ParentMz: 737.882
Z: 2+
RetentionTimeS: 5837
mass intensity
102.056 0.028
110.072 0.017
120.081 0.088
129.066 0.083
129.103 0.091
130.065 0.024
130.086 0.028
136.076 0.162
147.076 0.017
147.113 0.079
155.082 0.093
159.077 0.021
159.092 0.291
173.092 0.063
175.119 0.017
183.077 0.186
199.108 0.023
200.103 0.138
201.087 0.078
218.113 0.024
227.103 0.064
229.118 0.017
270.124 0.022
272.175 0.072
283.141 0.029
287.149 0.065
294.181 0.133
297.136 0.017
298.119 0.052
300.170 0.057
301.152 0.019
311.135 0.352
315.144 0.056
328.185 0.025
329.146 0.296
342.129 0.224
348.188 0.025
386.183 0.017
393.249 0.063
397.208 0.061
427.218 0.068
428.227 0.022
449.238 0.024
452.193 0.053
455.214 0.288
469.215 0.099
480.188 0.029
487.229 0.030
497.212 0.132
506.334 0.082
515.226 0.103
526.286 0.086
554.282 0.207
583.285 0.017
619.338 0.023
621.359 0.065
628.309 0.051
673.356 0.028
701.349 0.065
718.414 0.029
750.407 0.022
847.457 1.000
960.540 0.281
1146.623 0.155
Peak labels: y1 at 147.11, y2 at 294.18, y3 at 393.25, y4 at 506.33, y5 at 621.36, y6 at 750.41, y7 at 847.46, y8 at 960.54, y9 at 1146.62, y11²⁺ at 673.36, b2 at 201.09, b3 at 329.15, b4 at 515.23, b5 at 628.31, y1-H2O at 129.10, y1-NH3 at 130.09, b2-H2O at 183.08, b3-H2O at 311.14, b4-H2O at 497.21, a1 at 102.06, a2 at 173.09, a3 at 301.15, a4 at 487.23, internal PE-CO at 199.11, internal AQ at 200.10, internal PE at 227.10, internal DL at 229.12, internal WL-CO at 272.18, internal QW-CO at 287.15, internal WL at 300.17, internal QW at 315.14, internal DLV at 328.19, internal PED at 342.13, internal AQW at 386.18, internal QWL at 428.23, internal LPED at 455.21, internal PEDLV at 554.28, internal PEDLVF at 701.35, imm F at 120.08, imm W at 159.09
Ranked matches:
  EAQWLPEDLVFK [secure]
Modifications: none; Molecular formula: C70H103N15O20; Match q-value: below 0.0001; Measured neutral mass: 1473.749 Da

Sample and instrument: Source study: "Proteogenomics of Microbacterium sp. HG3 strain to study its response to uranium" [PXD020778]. Sampled organism(s): Microbacterium sp. Experimental condition: strain: HG3. Proteolysis was carried out with trypsin. The mass spectrometer was Q Exactive HF.